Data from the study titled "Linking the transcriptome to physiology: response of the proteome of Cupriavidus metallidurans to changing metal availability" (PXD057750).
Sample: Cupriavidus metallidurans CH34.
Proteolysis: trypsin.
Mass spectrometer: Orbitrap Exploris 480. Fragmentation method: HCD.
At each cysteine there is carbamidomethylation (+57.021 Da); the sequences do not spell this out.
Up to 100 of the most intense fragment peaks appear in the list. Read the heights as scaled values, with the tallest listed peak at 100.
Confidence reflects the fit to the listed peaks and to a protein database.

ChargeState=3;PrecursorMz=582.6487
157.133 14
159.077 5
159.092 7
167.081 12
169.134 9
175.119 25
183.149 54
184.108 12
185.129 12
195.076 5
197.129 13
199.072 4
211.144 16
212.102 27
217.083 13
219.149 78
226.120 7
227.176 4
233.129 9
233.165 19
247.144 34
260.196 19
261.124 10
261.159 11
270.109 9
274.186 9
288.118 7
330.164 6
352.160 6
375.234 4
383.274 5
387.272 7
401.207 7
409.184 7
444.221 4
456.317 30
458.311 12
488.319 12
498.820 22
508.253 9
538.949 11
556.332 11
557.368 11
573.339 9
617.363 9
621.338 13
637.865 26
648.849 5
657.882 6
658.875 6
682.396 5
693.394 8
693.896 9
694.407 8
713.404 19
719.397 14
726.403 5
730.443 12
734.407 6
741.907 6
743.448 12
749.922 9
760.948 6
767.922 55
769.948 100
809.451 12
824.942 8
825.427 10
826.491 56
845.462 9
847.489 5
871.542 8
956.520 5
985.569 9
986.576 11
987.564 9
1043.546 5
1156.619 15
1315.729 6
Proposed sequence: PNPYYDLALRPLTGR
Assignment confidence: near certain, 99%
Modified residues: none
Precursor mass error: -1.0 ppm
Intensity explained: 19%
Bonds covered: 7 of 14
Measured neutral mass: 1744.924 Da
Peptide ends: one end was not made by the enzyme
Labelled peaks: y1 at 175.119, a2 at 184.108, b2-17 at 195.076, b2 at 212.102, y9^2 at 498.820, y10^2 at 556.332, y11^2 at 637.865, y6-17 at 682.396, y12^2 at 719.397, y13^2 at 767.922, y14^2 at 824.942